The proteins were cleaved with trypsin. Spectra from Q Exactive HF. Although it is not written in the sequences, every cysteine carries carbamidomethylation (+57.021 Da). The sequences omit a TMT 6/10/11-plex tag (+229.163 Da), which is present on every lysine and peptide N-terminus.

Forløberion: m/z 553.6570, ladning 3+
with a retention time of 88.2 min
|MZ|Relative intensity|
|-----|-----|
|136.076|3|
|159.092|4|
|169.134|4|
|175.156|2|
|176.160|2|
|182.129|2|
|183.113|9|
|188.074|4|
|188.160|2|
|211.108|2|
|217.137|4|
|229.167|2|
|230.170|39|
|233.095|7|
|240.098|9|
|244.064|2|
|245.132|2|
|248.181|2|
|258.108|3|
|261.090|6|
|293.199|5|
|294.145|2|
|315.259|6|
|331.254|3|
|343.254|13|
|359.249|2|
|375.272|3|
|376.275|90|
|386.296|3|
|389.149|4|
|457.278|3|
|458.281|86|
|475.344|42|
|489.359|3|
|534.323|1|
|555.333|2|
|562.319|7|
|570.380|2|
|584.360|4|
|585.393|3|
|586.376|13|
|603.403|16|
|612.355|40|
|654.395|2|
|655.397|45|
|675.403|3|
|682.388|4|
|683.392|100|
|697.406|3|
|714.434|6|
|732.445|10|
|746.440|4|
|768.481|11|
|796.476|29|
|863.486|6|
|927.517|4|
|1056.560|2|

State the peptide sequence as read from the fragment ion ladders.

The precursor at m/z 553.6570, charge 3+, has a neutral mass of 1657.949 Da.

The y-ion series, read from the C-terminus, with a start of 19.018 (water plus a proton):
y1 376.275: +357.257 = K(+229.16)
y2 475.344: +99.069 = V
y3 603.403: +128.059 = Q
y4 732.445: +129.042 = E
y5 863.486: +131.041 = M
Final y -> MH+: 795.47 = a gap of unknown composition

b-ion ladder, read starting at the N-terminus, from a single proton (1.007):
b1 343.254: +342.247 = L/I with the terminal +229.16
b2 458.281: +115.027 = D
b3 555.333: +97.052 = P
b4 612.355: +57.022 = G
b5 683.392: +71.037 = A
b6 796.476: +113.084 = L/I
b7 927.517: +131.041 = M
b8 1056.560: +129.043 = E
(MH+ - H2O) less the final b ion: 584.39 = a gap of unknown composition

Peptide matched to the spectrum: LDPGAIMEQVK, computed mass 1657.948 Da. Note that the steps do not separate L from I.

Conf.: 99%
What each peak is: [(683.392, "b5"), (376.275, "y1"), (458.281, "b2"), (655.397, "a5"), (475.344, "y2"), (612.355, "b4"), (230.170, "tag ion"), (796.476, "b6"), (603.403, "y3"), (586.376, "y3-NH3"), (343.254, "b1"), (768.481, "a6"), (732.445, "y4"), (240.098, "int. EQ-H2O"), (233.095, "int. ME-CO"), (315.259, "a1"), (714.434, "y4-H2O"), (261.090, "int. ME"), (863.486, "y5"), (217.137, "int. IM-CO"), (389.149, "int. MEQ"), (927.517, "b7"), (584.360, "a4"), (585.393, "y3-H2O"), (258.108, "int. EQ"), (555.333, "b3"), (359.249, "y1-NH3"), (245.132, "int. IM"), (1056.560, "b8")]